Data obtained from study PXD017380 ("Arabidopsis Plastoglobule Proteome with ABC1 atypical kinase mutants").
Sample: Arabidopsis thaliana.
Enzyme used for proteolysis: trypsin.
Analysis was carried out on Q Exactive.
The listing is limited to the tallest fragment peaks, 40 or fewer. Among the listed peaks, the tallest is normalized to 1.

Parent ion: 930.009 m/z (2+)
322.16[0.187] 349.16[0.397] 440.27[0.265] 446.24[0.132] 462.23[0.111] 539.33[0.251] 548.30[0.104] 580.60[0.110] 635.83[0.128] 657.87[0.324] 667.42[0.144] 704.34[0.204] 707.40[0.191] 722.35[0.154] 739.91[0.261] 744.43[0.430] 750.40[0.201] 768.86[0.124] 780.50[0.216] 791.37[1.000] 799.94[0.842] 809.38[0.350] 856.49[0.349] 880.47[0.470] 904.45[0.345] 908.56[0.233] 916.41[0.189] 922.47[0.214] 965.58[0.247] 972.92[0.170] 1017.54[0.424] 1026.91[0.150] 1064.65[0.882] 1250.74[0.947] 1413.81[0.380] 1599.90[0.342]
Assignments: 539.33 b5, 667.42 b6, 707.40 b12(2+), 780.50 b7, 799.94 b14(2+), 856.49 b15(2+), 880.47 y15(2+), 908.56 b8, 965.58 b9, 1064.65 b10, 1250.74 b11, 1413.81 b12
Candidates, best first:
1) VPKDVKIQGVWYGQLE (50%)
2) VPKDVKIQGVWYGQIE (50%)
Leucine and isoleucine cannot be told apart here.
Measured neutral mass: 1858.003 Da